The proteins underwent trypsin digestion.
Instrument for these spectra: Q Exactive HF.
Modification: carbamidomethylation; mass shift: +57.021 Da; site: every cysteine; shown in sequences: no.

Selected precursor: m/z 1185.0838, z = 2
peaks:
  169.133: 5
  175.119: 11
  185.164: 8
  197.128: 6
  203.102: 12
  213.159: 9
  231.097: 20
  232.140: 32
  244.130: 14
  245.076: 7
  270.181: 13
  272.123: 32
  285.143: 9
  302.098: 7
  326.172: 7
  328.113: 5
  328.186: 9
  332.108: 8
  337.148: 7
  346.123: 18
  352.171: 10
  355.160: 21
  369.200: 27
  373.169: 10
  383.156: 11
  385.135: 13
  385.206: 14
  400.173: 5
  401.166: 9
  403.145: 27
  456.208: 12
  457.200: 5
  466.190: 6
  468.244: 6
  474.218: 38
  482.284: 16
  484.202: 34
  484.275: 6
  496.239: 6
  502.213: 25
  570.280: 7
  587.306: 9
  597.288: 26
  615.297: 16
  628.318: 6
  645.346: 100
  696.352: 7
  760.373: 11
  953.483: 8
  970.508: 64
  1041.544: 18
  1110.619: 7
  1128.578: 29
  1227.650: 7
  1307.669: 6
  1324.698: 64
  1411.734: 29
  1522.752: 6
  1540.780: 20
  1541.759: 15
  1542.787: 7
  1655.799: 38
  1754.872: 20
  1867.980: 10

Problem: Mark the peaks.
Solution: {"175.119": "y1", "232.140": "y2", "369.200": "y3", "482.284": "y4", "645.346": "y5", "760.373": "y6", "970.508": "y8", "1041.544": "y9", "1128.578": "y10", "1227.650": "y11", "1324.698": "y12", "1411.734": "y13", "1540.780": "y14", "1655.799": "y15", "1754.872": "y16", "231.097": "b2", "346.123": "b3", "403.145": "b4", "502.213": "b5", "615.297": "b6", "352.171": "y3-NH3", "628.318": "y5-NH3", "953.483": "y8-NH3", "1307.669": "y12-NH3", "1522.752": "y14-H2O", "328.113": "b3-H2O", "385.135": "b4-H2O", "484.202": "b5-H2O", "597.288": "b6-H2O", "696.352": "b7-H2O", "203.102": "a2", "474.218": "a5", "587.306": "a6", "169.133": "PV-CO internal", "185.164": "VL-CO internal", "197.128": "PV internal", "213.159": "VL internal", "245.076": "ED internal", "270.181": "GVL internal", "272.123": "DGV internal", "302.098": "EDG internal", "326.172": "PLD internal", "328.186": "LVD internal", "332.108": "DES internal", "385.206": "DGVL internal", "401.166": "EDGV internal"}

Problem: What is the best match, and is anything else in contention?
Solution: TEDGVLVDESPVSAPLDYLHGR
ID confidence: 0.99
Lower-ranked matches: nothing close

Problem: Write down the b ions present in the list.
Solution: b2, b3, b4, b5 and b6.

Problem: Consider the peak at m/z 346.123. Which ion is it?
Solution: The ion at m/z 346.123 is b3, corresponding to the first 3 residues (TED), charge 1+.